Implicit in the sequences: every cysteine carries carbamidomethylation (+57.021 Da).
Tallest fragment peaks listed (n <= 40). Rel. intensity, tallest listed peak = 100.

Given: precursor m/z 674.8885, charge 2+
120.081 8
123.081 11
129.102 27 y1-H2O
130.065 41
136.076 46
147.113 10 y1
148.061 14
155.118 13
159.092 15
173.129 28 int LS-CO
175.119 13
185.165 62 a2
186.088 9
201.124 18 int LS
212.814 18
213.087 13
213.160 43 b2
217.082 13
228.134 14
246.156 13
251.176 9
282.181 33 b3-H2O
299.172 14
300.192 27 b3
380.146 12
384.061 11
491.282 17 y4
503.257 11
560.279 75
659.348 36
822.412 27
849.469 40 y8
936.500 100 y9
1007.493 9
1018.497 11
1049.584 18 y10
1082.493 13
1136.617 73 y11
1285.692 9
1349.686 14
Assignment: VLSISGSTISK[Formyl]TK - moderate, 80%; VLSISGSTISKT[Formyl]K - very low, 5%
These differ only in where the modification sits.
Precursor neutral mass: 1347.762 Da

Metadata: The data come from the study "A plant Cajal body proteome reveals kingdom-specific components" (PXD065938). Derived from Nicotiana benthamiana. Sample conditions: material: leaf; extract: streptavidin-enriched biotinylated proteins; treatment: biotin labelling; method: Q Exactive HF, top7; pooled peak list. Proteins were proteolysed with trypsin. Charge deconvolution was applied to those fragments whose charge was readable.